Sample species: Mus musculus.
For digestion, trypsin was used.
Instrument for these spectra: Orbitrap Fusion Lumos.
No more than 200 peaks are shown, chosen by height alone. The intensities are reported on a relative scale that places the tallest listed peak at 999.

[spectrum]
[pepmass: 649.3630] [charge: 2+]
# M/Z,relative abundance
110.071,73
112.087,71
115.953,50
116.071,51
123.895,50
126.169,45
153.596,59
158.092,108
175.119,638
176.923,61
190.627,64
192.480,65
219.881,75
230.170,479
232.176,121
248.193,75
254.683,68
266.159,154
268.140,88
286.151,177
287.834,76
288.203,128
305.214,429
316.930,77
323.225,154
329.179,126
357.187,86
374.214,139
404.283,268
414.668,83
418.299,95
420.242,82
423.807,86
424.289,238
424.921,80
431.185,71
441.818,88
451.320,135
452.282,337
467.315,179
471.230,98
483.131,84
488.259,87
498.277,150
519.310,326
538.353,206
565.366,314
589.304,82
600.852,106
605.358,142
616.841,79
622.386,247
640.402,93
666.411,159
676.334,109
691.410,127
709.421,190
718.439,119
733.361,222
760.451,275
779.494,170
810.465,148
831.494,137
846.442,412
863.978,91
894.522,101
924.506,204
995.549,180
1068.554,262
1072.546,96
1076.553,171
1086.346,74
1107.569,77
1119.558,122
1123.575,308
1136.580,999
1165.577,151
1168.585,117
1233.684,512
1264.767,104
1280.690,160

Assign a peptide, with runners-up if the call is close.
[TMTpro]-FLGSTNAQR
Assignment confidence: firm

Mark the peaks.
112.087 imm. R-NH3, 158.092 y1-NH3, 175.119 y1, 286.151 y2-NH3, 305.214 cleaved tag, 357.187 y3-NH3, 374.214 y3, 424.289 a1, 452.282 b1, 471.230 y4-NH3, 488.259 y4, 565.366 b2, 589.304 y5, 622.386 b3, 676.334 y6, 691.410 b4-H2O, 709.421 b4, 733.361 y7, 810.465 b5, 846.442 y8, 924.506 b6, 995.549 b7

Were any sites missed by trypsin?
There are none.

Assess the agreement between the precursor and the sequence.
+0.3 ppm, based on a calculated m/z of 649.3628.

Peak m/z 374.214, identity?
The peak at m/z 374.214 belongs to y3, i.e. the last 3 residues (AQR), charge 1+.